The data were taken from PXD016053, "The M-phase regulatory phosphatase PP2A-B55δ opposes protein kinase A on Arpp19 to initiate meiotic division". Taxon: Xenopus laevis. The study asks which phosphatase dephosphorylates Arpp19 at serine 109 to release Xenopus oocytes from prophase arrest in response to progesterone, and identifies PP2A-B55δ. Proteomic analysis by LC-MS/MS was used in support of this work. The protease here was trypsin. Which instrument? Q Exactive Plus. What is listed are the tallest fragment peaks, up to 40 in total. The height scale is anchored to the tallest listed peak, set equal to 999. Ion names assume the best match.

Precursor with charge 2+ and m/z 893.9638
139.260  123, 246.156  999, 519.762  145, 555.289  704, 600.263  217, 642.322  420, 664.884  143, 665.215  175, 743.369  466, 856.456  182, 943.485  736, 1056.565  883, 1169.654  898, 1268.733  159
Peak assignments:
m/z 246.156: y2
m/z 1169.654: y11
m/z 1056.565: y10
m/z 943.485: y9
m/z 555.289: y5
m/z 743.369: y7
m/z 642.322: y6
m/z 600.263: b7-H2O
m/z 856.456: y8
m/z 1268.733: y12
Interpretation: STDGGTVILSITSPPDAR
Conf.: 99%
Not ruled out: none
Modified residues: none
Molecular formula: C75H127N21O29
Monoisotopic mass: 1785.9109 Da
Precursor mass error: +1.2 ppm
Neutral mass: 1785.913 Da